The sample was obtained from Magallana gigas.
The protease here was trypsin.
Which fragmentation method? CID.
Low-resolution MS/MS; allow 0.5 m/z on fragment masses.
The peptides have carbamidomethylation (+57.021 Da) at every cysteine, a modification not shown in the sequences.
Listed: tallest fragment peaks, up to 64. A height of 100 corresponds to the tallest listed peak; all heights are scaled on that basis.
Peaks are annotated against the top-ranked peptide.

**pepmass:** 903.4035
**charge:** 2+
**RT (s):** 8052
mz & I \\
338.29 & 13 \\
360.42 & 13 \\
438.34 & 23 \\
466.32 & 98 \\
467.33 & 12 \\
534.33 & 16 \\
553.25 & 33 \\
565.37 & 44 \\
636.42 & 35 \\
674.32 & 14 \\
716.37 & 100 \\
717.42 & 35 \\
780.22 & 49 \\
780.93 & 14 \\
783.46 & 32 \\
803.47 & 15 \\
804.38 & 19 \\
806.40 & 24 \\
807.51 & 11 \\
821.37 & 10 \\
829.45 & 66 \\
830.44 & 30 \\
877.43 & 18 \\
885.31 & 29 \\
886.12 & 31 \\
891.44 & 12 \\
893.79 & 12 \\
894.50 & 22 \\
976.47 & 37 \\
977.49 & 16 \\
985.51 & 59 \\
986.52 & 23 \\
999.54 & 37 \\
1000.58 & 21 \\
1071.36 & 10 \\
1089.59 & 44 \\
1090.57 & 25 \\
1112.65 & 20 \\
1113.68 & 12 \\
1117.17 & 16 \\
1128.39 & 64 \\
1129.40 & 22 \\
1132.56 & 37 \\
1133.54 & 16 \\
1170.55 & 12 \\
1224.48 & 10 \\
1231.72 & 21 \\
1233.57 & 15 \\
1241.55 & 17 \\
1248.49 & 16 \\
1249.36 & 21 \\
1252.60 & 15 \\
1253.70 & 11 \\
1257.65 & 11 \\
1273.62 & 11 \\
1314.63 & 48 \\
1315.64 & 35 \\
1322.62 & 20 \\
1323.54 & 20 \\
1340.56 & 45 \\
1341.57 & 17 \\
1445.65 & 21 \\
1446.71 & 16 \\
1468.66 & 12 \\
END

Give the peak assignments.
338.29 = y2, 466.32 = y4, 565.37 = y5, 636.42 = y6, 783.46 = y7, 985.51 = y9, 1132.56 = y10, 1233.57 = y11, 674.32 = b6, 821.37 = b7, 1170.55 = b10, 1241.55 = b11, 1340.56 = b12, 1468.66 = b14, 1445.65 = y13-NH3, 804.38 = b7-NH3, 891.44 = b8-NH3, 1224.48 = b11-NH3, 1322.62 = b12-H2O, 894.50 = prec-H2O^2+, 467.33 = y4 13C, 986.52 = y9 13C, 1133.54 = y10 13C, 1341.57 = b12 13C, 1446.71 = y13-NH3 13C

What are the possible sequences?
DLDDNTFSDFAVGAYR (0.99)

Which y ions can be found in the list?
y2, y4, y5, y6, y7, y9, y10 and y11.